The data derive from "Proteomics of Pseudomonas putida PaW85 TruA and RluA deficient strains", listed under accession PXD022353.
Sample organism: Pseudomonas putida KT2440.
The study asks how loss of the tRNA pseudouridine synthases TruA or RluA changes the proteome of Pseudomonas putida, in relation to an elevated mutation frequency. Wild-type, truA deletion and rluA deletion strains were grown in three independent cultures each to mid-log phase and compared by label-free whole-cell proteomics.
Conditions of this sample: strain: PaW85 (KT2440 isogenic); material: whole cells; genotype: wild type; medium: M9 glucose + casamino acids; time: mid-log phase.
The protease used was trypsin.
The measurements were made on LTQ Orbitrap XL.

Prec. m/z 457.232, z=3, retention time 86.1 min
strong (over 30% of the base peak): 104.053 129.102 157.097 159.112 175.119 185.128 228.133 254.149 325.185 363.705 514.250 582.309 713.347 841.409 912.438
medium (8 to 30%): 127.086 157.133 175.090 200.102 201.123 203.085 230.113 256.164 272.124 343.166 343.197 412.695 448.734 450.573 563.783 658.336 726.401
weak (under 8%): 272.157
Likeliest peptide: VGVAMAQMGNVHR (very strong, 99%)
Modified residues: none
Formula: C56H96N20O16S2
Monoisotopic mass: 1368.6755 Da
Matched intensity: 56%
Bond coverage: 7 of 12
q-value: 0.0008
Protein's organism: Pseudomonas putida
Order not fixed by the main ion series: V1-G2, A4-M5, G9-H12
Peak annotations: 104.053 [immonium M], 129.102 [a2+], 157.097 [b2+], 175.090 [int. AM-CO], 175.119 [y1+], 200.102 [int. AQ], 203.085 [int. AM], 228.133 [int. GVA], 256.164 [b3+], 412.695 [y7-NH3++], 582.309 [y5+], 713.347 [y6+], 841.409 [y7+], 912.438 [y8+]